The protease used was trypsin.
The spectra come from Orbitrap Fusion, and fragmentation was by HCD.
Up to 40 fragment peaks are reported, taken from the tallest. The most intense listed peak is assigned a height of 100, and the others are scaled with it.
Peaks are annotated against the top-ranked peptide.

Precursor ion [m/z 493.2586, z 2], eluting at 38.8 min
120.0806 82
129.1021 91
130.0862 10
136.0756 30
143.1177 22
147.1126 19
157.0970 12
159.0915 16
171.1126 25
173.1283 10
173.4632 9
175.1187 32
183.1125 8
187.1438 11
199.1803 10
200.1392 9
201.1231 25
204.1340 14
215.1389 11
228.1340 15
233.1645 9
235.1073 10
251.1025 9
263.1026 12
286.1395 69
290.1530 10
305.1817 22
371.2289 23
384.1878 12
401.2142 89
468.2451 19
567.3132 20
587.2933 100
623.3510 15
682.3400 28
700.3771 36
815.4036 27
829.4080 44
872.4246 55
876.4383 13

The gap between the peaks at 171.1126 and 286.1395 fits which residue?
Gap 115.0269: aspartate (D), residue mass 115.0269.

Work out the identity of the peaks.
a2	143.1177
imm(W)	159.0915
b2	171.1126
y1	175.1187
b3	286.1395
y3-NH3	384.1878
y3	401.2142
y4	587.2933
y5	700.3771
y6	815.4036
y7	872.4246

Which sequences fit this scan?
1) LGDIWPER | 99%

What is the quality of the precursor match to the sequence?
The calculated m/z comes out at 493.2587, for an error of -0.2 ppm.

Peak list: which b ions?
b2 and b3.

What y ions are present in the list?
y1, y3, y4, y5, y6 and y7.